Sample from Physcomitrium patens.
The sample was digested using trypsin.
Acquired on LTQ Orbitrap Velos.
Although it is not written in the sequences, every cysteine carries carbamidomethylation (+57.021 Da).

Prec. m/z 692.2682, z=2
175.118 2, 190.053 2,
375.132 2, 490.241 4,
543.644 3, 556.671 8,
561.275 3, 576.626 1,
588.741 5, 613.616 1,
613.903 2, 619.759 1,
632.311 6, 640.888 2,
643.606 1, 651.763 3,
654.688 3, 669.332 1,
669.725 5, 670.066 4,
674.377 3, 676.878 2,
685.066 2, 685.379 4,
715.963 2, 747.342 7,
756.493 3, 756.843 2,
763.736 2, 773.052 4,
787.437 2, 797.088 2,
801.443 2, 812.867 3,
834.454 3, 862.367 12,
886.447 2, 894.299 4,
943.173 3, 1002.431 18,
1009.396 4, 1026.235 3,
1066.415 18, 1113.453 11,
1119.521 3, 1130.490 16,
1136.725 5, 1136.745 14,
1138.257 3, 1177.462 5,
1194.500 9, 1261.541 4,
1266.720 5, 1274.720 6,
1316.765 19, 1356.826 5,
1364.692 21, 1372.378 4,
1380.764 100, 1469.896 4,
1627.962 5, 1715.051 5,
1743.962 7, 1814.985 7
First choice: (ac)-M(ox)QGM(ox)DDAAWER 0.99
Modified residues: acetylation on the N-terminus, oxidation on M1 and oxidation on M4
Formula: C55H82N16O22S2
Calculated monoisotopic mass: 1382.5231 Da
Mass error: -0.9 ppm
Order not shown by the fragments: W9-E10
Marked peaks:
mz,ion
175.12,y1+
190.05,b1+
375.13,b3+
490.24,y3+
561.28,y4+
588.74,y10-H2O++
632.31,y5+
747.34,y6+
862.37,y7+
894.30,b8+
1002.43,y9-CH4SO+
1009.40,y8+
1066.42,y9+
1130.49,y10-CH4SO+
1177.46,y10-NH3+
1194.50,y10+